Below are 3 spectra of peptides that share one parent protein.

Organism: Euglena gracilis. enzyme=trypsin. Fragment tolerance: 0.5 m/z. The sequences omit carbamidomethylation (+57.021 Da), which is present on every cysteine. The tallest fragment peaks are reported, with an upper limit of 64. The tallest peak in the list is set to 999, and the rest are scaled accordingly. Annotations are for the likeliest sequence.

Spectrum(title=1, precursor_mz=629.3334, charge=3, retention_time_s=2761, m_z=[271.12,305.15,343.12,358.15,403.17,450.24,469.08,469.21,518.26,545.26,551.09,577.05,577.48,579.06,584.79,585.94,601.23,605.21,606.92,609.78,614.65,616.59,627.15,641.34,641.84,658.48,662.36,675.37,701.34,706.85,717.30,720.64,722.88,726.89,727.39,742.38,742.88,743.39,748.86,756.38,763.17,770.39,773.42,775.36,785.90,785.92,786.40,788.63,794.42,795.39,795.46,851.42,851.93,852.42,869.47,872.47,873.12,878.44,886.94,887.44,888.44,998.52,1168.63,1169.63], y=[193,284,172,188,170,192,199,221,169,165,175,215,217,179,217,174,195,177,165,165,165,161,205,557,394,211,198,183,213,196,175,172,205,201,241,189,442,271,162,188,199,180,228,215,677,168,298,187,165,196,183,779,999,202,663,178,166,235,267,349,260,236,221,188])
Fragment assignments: 305.15 [y(3) +TGK]; 770.39 [y(7)]; 869.47 [y(8) +V]; 998.52 [y(9) +E]; 1168.63 [y(11) +GL]; 584.79 [y(11)++]; 641.34 [y(12)++ +L]; 706.85 [y(13)++ +M]; 742.88 [y(14)++ +A]; 785.90 [y(15)++ +S]; 851.93 [y(16)++ +M]; 887.44 [y(17)++ +A]; 403.17 [b(4)]; 605.21 [b(6) +AM]; 775.36 [b(8) +LG]; 1169.63 [y(11) M+1]
ID: LAMSAMLGLEVQSHITGK
Confidence: confident, 99%
Other candidates: n/a

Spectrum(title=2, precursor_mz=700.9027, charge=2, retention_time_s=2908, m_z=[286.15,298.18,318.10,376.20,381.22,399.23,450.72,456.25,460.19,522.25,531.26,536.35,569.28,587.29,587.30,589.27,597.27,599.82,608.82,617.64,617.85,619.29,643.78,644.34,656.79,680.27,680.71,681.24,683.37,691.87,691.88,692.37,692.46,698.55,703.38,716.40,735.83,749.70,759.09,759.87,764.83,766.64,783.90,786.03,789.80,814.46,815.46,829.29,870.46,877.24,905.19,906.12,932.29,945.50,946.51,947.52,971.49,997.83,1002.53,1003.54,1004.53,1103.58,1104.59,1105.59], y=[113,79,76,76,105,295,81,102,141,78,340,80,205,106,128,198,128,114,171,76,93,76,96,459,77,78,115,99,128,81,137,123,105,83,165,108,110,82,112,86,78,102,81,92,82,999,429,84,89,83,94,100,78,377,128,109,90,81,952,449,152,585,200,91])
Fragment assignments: 531.26 [y(4)]; 644.34 [y(5) +L]; 814.46 [y(7) +LG]; 945.50 [y(8) +M]; 1002.53 [y(9) +G]; 1103.58 [y(10) +T]; 608.82 [y(11)++ +L]; 298.18 [b(3) +LAL]; 399.23 [b(4) +T]; 456.25 [b(5) +G]; 587.30 [b(6) +M]; 870.46 [b(9) +LGL]; 286.15 [y(2)-NH3]; 381.22 [b(4)-H2O]; 569.28 [b(6)-H2O]; 691.88 [p-H2O++]; 815.46 [y(7) M+1]; 946.51 [y(8) M+1]; 1003.54 [y(9) M+1]; 1104.59 [y(10) M+1]
ID: LALTGMLGLEVQR
Confidence: confident, 99%
Other candidates: n/a

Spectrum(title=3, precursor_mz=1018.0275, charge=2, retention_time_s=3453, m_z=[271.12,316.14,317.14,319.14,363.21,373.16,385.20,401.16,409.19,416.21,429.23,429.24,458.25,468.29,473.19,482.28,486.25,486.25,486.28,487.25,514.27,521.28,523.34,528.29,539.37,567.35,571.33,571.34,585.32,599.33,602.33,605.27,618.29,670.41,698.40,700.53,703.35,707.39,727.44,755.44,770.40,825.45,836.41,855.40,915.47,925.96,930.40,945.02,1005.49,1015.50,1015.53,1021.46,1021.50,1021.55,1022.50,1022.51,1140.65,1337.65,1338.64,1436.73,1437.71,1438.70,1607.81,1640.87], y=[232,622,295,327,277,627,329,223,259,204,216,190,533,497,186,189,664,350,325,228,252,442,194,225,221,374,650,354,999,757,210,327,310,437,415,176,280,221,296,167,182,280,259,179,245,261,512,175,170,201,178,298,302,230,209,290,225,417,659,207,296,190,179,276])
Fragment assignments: 521.28 [y(4)]; 707.39 [y(5) +W]; 836.41 [y(6) +E]; 1021.50 [y(8) +GQ]; 1337.65 [y(11) +GCV]; 1436.73 [y(12) +V]; 925.96 [y(16)++]; 316.14 [b(3) +LAM]; 429.23 [b(4) +L]; 486.25 [b(5) +G]; 599.33 [b(6) +I]; 698.40 [b(7) +V]; 755.44 [b(8) +G]; 915.47 [b(9) +C]; 468.29 [b(5)-H2O]; 401.16 [a(4)]; 458.25 [a(5)]; 571.33 [a(6)]; 670.41 [a(7)]; 727.44 [a(8)]
ID: LAMLGIVGCVGQEWLFNK
Confidence: confident, 99%
Other candidates: n/a

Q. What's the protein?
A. Chloroplast light-harvesting complex I protein (Lhca5, A8HPC6).

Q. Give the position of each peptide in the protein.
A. LAMLGIVGCVGQEWLFNK (56-73), LAMSAMLGLEVQSHITGK (142-159), LALTGMLGLEVQR (325-337).

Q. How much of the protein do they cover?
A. Coverage 5% (49/926 residues).